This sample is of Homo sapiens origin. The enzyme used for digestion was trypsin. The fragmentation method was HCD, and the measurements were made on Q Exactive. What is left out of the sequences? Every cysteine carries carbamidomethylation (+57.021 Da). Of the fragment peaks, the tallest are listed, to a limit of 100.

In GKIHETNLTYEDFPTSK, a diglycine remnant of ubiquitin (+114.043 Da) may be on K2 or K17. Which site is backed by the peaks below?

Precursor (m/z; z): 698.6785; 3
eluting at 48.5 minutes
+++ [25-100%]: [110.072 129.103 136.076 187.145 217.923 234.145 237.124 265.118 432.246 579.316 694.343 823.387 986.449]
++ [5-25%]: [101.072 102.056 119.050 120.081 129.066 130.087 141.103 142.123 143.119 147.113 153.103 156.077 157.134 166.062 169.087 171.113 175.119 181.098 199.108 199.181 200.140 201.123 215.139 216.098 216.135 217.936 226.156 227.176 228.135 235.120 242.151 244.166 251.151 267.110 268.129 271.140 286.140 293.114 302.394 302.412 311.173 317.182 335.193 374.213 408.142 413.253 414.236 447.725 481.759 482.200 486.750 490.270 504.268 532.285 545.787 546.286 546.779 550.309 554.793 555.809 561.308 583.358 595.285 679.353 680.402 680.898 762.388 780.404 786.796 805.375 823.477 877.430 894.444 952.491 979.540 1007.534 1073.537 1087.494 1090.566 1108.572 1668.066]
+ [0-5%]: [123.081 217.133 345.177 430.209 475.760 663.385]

What is seen for y4 at 432.246, y5 at 579.316 and y8 at 986.449 fits K2 and does not fit K17. The modified site is K2, giving GK(gg)IHETNLTYEDFPTSK.

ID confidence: almost certain
Peaks accounted for:
102.056 → E immonium
110.072 → H immonium
120.081 → F immonium
129.103 → y1-H2O
130.087 → y1-NH3
136.076 → Y immonium
147.113 → y1
171.113 → int(PT-CO)
181.098 → int(PT-H2O)
187.145 → int(LT-CO)
199.108 → int(PT)
200.140 → int(NL-CO)
215.139 → int(LT)
216.098 → int(TN)
216.135 → y2-H2O
228.135 → int(NL)
234.145 → y2
237.124 → int(TY-CO)
251.151 → int(IH)
265.118 → int(TY)
267.110 → int(HE)
268.129 → int(PTS-H2O)
286.140 → int(PTS)
293.114 → int(YE)
317.182 → y3-H2O
335.193 → y3
408.142 → int(YED)
413.253 → b3
414.236 → y4-H2O
432.246 → y4
447.725 → b7²⁺
482.200 → int(HETN)
504.268 → b8²⁺
545.787 → b9-H2O²⁺
546.286 → b9-H2O²⁺ iso1
550.309 → b4
554.793 → b9²⁺
561.308 → y5-H2O
579.316 → y5
679.353 → b5
694.343 → y6
762.388 → b6-H2O
780.404 → b6
805.375 → y7-H2O
823.387 → y7
894.444 → b7
979.540 → a8
986.449 → y8
1007.534 → b8
1087.494 → y9
1090.566 → b9-H2O
1108.572 → b9